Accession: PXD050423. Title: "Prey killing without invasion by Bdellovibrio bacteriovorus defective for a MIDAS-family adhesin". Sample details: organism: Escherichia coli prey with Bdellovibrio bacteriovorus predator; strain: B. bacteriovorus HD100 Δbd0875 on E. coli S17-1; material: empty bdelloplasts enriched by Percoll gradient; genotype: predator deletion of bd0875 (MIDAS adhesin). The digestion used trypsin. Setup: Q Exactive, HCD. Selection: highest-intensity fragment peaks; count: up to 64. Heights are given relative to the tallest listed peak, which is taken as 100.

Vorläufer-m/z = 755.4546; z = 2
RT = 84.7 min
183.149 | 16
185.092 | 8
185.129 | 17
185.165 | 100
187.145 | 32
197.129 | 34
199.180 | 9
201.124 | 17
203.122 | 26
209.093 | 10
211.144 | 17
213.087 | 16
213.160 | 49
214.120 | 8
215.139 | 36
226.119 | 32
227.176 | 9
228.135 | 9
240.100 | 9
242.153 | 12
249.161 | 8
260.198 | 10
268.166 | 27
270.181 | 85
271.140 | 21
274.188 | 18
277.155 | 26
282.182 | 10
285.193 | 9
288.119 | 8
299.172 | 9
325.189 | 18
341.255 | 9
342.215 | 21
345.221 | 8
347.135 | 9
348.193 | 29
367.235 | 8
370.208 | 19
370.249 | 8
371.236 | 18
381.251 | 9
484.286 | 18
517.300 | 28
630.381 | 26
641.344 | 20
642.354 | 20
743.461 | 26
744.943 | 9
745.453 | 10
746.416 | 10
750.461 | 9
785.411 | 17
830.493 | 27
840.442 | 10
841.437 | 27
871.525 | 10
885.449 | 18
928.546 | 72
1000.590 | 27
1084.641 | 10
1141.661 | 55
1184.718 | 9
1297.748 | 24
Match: VIGVGGVGGALLEQLK [99%]
Calculated mass: 1508.8926 Da
Precursor error: +1.3 ppm
Matched intensity: 40%
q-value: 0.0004
Specificity: one end was not made by the enzyme
Residues whose order the peaks leave open: V1-I2, G6-V7, G9-A10, E13-Q14, L15-K16
Fragment annotation: 260.198 y2, 517.300 y4, 630.381 y5, 743.461 y6, 871.525 y8, 928.546 y9, 1084.641 y11, 1141.661 y12, 1297.748 y14, 213.160 b2, 270.181 b3, 185.165 a2, 214.120 internal-GVG, 271.140 internal-GVGG, 299.172 internal-GGAL